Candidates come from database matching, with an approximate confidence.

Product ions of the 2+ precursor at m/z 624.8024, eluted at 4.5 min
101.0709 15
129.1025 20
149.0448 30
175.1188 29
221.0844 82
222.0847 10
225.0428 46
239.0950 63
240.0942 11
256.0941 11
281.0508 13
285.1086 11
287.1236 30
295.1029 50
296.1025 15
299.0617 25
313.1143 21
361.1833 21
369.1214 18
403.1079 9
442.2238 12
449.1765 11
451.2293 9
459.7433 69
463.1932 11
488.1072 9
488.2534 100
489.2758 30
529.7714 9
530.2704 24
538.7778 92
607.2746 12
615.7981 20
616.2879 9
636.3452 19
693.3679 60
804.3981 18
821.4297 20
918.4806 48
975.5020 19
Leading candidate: GDTGPQGFKGER (0.99)
Calculated monoisotopic mass: 1247.5895 Da
Precursor mass error: +0.6 ppm
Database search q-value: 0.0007
Neutral mass: 1247.590 Da
Peak labels:
101.0709 15 imm. Q
129.1025 20 ?
149.0448 30 ?
175.1188 29 y1
221.0844 82 ?
222.0847 10 ?
225.0428 46 ?
239.0950 63 ?
240.0942 11 ?
256.0941 11 b3-H2O
281.0508 13 ?
285.1086 11 ?
287.1236 30 ?
295.1029 50 ?
296.1025 15 ?
299.0617 25 ?
313.1143 21 b4-H2O
361.1833 21 y3
369.1214 18 ?
403.1079 9 ?
442.2238 12 ?
449.1765 11 ?
451.2293 9 y8-NH3++
459.7433 69 y8++
463.1932 11 ?
488.1072 9 ?
488.2534 100 y9++
489.2758 30 y4
529.7714 9 y10-H2O++
530.2704 24 ?
538.7778 92 y10++
607.2746 12 ?
615.7981 20 precursor-H2O++
616.2879 9 precursor-NH3++
636.3452 19 y5
693.3679 60 y6
804.3981 18 y7-NH3
821.4297 20 y7
918.4806 48 y8
975.5020 19 y9

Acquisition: Biological source: Drosophila melanogaster. Sample details: material: cells. Peptides were produced with trypsin as the protease. MS/MS on Q Exactive HF, fragmentation by HCD.